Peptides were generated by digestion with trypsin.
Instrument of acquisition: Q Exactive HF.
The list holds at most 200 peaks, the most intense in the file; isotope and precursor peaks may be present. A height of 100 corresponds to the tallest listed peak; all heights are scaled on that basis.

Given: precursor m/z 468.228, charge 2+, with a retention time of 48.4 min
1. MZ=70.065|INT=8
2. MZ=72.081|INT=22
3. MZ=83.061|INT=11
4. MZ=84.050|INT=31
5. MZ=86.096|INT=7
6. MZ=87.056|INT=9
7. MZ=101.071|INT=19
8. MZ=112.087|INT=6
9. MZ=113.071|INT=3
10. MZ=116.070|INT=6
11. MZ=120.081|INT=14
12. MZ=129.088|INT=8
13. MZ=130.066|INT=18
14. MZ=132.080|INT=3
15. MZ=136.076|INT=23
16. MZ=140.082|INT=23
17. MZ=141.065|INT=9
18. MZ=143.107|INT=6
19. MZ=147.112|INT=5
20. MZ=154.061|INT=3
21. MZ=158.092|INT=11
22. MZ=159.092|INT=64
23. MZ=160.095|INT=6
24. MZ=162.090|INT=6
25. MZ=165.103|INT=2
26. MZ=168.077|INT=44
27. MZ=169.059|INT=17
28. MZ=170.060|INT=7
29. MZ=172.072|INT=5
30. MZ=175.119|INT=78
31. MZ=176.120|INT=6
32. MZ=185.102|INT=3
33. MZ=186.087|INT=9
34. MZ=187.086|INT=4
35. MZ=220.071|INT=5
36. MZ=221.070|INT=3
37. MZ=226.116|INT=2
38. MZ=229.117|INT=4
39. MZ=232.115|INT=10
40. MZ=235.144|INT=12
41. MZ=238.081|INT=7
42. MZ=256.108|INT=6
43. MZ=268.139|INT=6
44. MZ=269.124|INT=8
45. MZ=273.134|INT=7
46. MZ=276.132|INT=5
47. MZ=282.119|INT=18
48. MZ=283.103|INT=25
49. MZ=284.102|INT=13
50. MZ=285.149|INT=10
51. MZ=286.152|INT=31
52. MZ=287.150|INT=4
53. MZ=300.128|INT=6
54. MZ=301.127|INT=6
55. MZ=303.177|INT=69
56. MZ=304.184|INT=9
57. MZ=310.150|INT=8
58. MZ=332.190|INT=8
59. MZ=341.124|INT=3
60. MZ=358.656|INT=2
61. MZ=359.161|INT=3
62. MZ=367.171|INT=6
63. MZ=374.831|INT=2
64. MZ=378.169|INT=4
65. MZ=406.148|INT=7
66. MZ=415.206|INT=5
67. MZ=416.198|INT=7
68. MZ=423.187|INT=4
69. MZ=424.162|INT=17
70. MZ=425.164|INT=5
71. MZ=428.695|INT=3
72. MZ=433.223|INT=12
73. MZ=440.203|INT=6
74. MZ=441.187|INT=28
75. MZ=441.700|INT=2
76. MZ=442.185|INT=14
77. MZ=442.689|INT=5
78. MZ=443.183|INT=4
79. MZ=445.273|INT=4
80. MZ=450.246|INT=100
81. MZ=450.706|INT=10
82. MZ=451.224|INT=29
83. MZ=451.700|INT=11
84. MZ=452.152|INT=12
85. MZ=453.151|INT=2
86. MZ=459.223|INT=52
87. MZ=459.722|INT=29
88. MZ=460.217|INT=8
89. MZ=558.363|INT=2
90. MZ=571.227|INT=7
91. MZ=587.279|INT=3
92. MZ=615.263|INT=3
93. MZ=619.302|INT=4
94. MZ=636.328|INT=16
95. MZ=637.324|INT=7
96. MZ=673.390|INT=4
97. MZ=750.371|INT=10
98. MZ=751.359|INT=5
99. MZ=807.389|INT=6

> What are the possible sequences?
  QGNWFQR - 0.99

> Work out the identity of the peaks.
87.056 immonium N | 101.071 a1 | 112.087 immonium R-NH3 | 120.081 immonium F | 158.092 a2 | 159.092 immonium W | 160.095 immonium W+i | 168.077 b2-H2O | 169.059 b2-NH3 | 172.072 int(GN) | 175.119 y1 | 176.120 y1+i | 186.087 b2 | 276.132 int(FQ) | 282.119 b3-H2O | 283.103 b3-NH3 | 286.152 y2-NH3 | 300.128 b3 | 303.177 y2 | 304.184 y2+i | 310.150 y4-NH3²⁺ | 367.171 y5-NH3²⁺ | 433.223 y3-NH3 | 450.246 y3 | 459.223 parent-H2O²⁺ | 459.722 parent-H2O²⁺+i | 615.263 b5-H2O | 619.302 y4-NH3 | 636.328 y4 | 750.371 y5 | 807.389 y6

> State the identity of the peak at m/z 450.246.
m/z 450.246 is y3: the last 3 residues (FQR), charge 1+.

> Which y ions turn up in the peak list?
y1, y2, y3, y4, y5 and y6.

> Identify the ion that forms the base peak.
m/z 450.246 corresponds to y3, i.e. the last 3 residues (FQR), charge 1+.